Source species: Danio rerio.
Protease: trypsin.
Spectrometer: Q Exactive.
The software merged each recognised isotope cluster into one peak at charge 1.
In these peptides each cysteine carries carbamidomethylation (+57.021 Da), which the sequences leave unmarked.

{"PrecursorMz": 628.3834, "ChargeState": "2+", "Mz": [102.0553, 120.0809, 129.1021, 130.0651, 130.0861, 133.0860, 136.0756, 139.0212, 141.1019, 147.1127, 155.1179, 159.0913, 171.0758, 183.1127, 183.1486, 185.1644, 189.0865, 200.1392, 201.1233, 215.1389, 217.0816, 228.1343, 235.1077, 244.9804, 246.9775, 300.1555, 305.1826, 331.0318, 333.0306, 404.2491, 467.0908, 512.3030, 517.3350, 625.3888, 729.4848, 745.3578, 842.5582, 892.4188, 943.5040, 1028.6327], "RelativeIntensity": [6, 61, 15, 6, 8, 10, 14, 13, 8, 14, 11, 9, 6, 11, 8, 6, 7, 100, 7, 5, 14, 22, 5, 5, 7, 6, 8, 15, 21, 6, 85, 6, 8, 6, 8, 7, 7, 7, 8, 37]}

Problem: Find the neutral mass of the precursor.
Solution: A neutral mass of 1254.752 Da follows from (m/z − 1.00728) × 2.

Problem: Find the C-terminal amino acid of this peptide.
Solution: It is lysine (K).

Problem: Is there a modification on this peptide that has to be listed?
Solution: No, none.

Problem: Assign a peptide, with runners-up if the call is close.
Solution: NIGEILVLVASK
Probability: 0.99

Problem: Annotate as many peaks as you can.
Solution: [(147.1127, "y1"), (305.1826, "y3"), (404.2491, "y4"), (517.3350, "y5"), (729.4848, "y7"), (1028.6327, "y10"), (228.1343, "b2"), (129.1021, "y1-H2O"), (130.0861, "y1-NH3"), (200.1392, "a2"), (300.1555, "internal IGE"), (102.0553, "imm E")]

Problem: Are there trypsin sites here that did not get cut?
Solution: None present.

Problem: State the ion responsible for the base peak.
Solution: The signal at m/z 200.1392 is annotated a2: the first 2 residues (NI), charge 1+, minus CO.